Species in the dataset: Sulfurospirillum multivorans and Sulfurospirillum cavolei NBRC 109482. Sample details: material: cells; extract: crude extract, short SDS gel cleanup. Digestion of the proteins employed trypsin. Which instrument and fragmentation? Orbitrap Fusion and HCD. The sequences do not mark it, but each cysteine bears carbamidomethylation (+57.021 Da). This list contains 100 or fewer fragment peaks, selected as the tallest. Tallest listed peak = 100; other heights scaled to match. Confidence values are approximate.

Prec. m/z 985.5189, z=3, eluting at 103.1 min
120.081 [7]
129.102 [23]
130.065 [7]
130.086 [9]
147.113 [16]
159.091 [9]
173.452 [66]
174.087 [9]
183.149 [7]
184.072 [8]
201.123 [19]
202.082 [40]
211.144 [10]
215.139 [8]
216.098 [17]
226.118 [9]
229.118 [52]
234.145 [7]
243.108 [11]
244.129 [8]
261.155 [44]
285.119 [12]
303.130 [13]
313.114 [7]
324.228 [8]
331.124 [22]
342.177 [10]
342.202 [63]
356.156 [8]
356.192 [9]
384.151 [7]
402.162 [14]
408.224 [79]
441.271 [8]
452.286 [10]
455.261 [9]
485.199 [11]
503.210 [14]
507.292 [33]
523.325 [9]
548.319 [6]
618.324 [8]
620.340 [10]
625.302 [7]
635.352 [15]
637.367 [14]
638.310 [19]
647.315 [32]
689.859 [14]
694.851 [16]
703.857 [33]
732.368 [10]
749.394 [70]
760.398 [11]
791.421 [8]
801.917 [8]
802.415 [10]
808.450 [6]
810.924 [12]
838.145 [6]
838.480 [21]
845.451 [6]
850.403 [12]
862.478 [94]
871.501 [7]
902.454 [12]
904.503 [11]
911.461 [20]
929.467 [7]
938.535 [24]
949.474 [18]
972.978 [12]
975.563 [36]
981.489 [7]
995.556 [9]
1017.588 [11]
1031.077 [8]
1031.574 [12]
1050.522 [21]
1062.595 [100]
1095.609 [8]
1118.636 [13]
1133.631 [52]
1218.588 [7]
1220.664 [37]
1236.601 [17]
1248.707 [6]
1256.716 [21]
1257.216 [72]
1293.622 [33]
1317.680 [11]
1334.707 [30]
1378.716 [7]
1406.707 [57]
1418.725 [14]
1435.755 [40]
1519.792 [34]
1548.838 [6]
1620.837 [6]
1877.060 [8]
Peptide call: NSEATPLHVTWGLITNSASILNQVFNK (99%)
Mass error: +1.7 ppm
Share of listed intensity explained: 71%
Cleavages seen: 23 of 26
From protein: Chaperone protein ClpB (clpB, A0AA86AP25)
Position in protein: 28-54
Precursor neutral mass: 2953.535 Da
Explained peaks:
Imm-F 120.081
y1-H2O+ 129.102
y1-NH3+ 130.086
y1+ 147.113
Imm-W 159.091
a2+ 174.087
internal PL-CO 183.149
b2-H2O+ 184.072
internal VT 201.123
b2+ 202.082
internal PL 211.144
internal IT 215.139
internal TN 216.098
internal NQ 243.108
y2-NH3+ 244.129
y2+ 261.155
a3+ 303.130
b3-H2O+ 313.114
b3+ 331.124
internal NQV 342.177
internal LNQ 356.192
b4-H2O+ 384.151
b4+ 402.162
y3+ 408.224
internal LNQV 455.261
b5-H2O+ 485.199
b5+ 503.210
y4+ 507.292
internal PLHVT 548.319
y5-NH3+ 618.324
y5+ 635.352
b12-H2O++ 638.310
b12++ 647.315
b13-H2O++ 694.851
b13++ 703.857
y6-NH3+ 732.368
y6+ 749.394
b14++ 760.398
b15-H2O++ 801.917
b15-NH3++ 802.415
b15++ 810.924
y7-NH3+ 845.451
b8+ 850.403
y7+ 862.478
b17-H2O++ 902.454
b17++ 911.461
b9+ 949.474
y8+ 975.563
b19-H2O++ 981.489
b10+ 1050.522
y9+ 1062.595
y10+ 1133.631
b11-H2O+ 1218.588
y11+ 1220.664
b11+ 1236.601
b12+ 1293.622
y12-NH3+ 1317.680
y12+ 1334.707
a13+ 1378.716
b13+ 1406.707
y13-NH3+ 1418.725
y13+ 1435.755
b14+ 1519.792
y14+ 1548.838
b15+ 1620.837